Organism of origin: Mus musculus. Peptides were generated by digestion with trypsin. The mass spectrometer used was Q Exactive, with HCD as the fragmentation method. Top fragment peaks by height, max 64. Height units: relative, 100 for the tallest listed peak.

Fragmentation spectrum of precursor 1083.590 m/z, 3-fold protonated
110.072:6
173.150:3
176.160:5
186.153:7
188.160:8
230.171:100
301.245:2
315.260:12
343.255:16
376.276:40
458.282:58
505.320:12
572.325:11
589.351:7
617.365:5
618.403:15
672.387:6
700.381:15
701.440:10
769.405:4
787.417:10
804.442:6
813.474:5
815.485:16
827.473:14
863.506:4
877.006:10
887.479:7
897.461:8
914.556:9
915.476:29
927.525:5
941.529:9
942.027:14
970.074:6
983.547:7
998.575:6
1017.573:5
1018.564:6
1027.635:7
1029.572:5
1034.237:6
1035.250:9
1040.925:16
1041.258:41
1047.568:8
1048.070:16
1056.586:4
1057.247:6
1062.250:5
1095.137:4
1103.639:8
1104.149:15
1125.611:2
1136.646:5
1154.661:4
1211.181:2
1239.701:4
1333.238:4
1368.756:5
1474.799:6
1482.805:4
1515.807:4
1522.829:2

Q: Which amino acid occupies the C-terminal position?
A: K (lysine).

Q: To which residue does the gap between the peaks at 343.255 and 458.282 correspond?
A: The spacing of 115.027 matches aspartate (D), whose residue mass is 115.027.

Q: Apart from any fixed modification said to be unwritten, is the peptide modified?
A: Yes. To report: a TMT 6/10/11-plex tag on the N-terminus, a TMT 6/10/11-plex tag on K11, oxidation on M14, oxidation on M19 and a TMT 6/10/11-plex tag on K22.

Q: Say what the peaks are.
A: 376.276 is y1, 505.320 is y2, 618.403 is y3, 343.255 is b1, 458.282 is b2, 572.325 is b3, 700.381 is b4, 787.417 is b5, 915.476 is b6, 1125.611 is b8, 827.473 is b11 2+, 877.006 is b12 2+, 941.529 is b13 2+, 701.440 is y4-CH4SO, 815.485 is y5-CH4SO, 914.556 is y6-CH4SO, 1027.635 is y7-CH4SO, 769.405 is b5-H2O, 897.461 is b6-H2O, 315.260 is a1, 672.387 is a4, 887.479 is a6, 1062.250 is parent-CH4SO 3+, 230.171 is cleaved tag, 942.027 is b13 2+ iso1

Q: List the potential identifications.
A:
- (+229.16)-IDNQSQPLGNK(+229.16)VEM(+15.99)EIVNM(+15.99)LEK(+229.16) - 99%

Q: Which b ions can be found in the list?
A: b1, b2, b3, b4, b5, b6, b8, b11, b12 and b13.

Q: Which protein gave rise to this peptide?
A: Tropomodulin-1 (Tmod1, P49813), residues 287 to 308.